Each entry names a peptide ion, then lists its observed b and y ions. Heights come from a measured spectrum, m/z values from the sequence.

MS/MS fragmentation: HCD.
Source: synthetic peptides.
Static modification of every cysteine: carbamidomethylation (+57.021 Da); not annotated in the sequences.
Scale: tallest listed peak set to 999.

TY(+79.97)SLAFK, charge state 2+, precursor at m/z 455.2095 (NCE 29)
(147.113,529) = y1
(294.181,569) = y2
(345.085,509) = b2
(365.218,450) = y3
(432.117,330) = b3
(478.302,150) = y4
(545.201,230) = b4
(565.334,999) = y5
(616.238,140) = b5
(763.306,10) = b6
(808.364,719) = y6

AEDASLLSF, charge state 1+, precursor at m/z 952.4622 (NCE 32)
(166.086,60) = y1
(201.087,330) = b2
(253.118,290) = y2
(316.114,999) = b3
(366.202,70) = y3
(474.183,470) = b5
(587.267,380) = b6
(700.351,100) = b7
(787.383,60) = b8

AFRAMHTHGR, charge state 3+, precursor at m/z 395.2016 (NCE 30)
(175.119,509) = y1
(185.103,410) = y3^2
(219.113,30) = b2
(232.140,490) = y2
(235.627,400) = y4^2
(304.157,120) = y5^2
(357.679,260) = b6^2
(369.199,999) = y3
(375.214,190) = b3
(405.195,50) = y7^2
(408.203,110) = b7^2
(446.251,160) = b4
(470.247,929) = y4
(505.243,70) = b9^2
(556.780,160) = y9^2
(577.292,769) = b5
(607.306,130) = y5
(714.350,260) = b6

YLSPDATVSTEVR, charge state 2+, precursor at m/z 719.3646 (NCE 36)
(175.119,210) = y1
(274.187,390) = y2
(277.155,539) = b2
(364.187,110) = b3
(403.230,40) = y3
(504.278,110) = y4
(537.775,150) = y10^2
(581.291,20) = y11^2
(591.310,619) = y5
(690.378,490) = y6
(791.426,599) = y7
(862.463,879) = y8
(977.490,589) = y9
(1074.543,999) = y10
(1161.575,709) = y11

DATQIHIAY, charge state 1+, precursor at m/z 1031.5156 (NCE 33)
(182.081,10) = y1
(187.071,90) = b2
(288.119,100) = b3
(416.178,410) = b4
(503.261,250) = y4
(529.262,370) = b5
(616.345,30) = y5
(666.321,999) = b6
(779.405,310) = b7
(850.442,130) = b8

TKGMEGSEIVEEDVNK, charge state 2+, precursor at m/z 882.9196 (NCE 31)
(147.113,174) = y1
(230.150,760) = b2
(261.156,673) = y2
(287.171,152) = b3
(360.224,413) = y3
(418.212,130) = b4
(475.251,369) = y4
(547.254,174) = b5
(604.294,434) = y5
(733.336,586) = y6
(832.405,999) = y7
(933.435,174) = b9
(945.489,195) = y8
(1032.503,434) = b10
(1161.563,174) = y10
(1218.585,630) = y11
(1347.627,217) = y12
(1405.615,152) = b13
(1535.689,695) = y14

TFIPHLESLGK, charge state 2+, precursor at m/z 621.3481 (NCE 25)
(147.113,10) = y1
(204.134,30) = y2
(249.123,979) = b2
(362.207,210) = b3
(392.222,100) = y7^2
(404.250,30) = y4
(440.748,749) = y8^2
(497.290,290) = y9^2
(533.293,30) = y5
(570.824,30) = y10^2
(596.319,10) = b5
(646.377,50) = y6
(783.436,50) = y7
(838.446,10) = b7
(880.489,999) = y8
(993.573,80) = y9

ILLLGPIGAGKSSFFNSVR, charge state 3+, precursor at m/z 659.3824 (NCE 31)
(175.119,70) = y1
(227.175,829) = b2
(340.259,300) = b3
(361.219,20) = y3
(453.344,10) = b4
(475.262,50) = y4
(564.793,30) = y10^2
(600.312,20) = y11^2
(622.331,50) = y5
(628.823,220) = y12^2
(685.365,50) = y13^2
(733.891,390) = y14^2
(762.402,999) = y15^2
(769.399,50) = y6
(818.944,500) = y16^2
(856.431,70) = y7
(875.486,579) = y17^2
(932.028,100) = y18^2
(943.463,190) = y8
(1071.558,40) = y9
(1128.580,140) = y10
(1199.617,50) = y11
(1256.638,130) = y12
(1369.722,30) = y13
(1523.797,10) = y15

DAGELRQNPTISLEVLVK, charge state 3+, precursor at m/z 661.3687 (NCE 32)
(147.113,250) = y1
(187.071,500) = b2
(244.093,200) = b3
(246.181,210) = y2
(359.265,210) = y3
(373.135,130) = b4
(442.715,140) = b8^2
(458.334,200) = y4
(486.219,30) = b5
(491.241,30) = b9^2
(541.765,80) = b10^2
(549.842,90) = y10^2
(587.376,210) = y5
(598.307,20) = b11^2
(642.321,110) = b6
(698.365,210) = b13^2
(700.460,200) = y6
(748.943,70) = y13^2
(770.379,180) = b7
(787.492,999) = y7
(805.485,190) = y14^2
(870.007,80) = y15^2
(884.422,889) = b8
(898.517,420) = y16^2
(900.576,599) = y8
(1001.624,150) = y9
(1082.522,150) = b10
(1098.677,130) = y10
(1195.607,40) = b11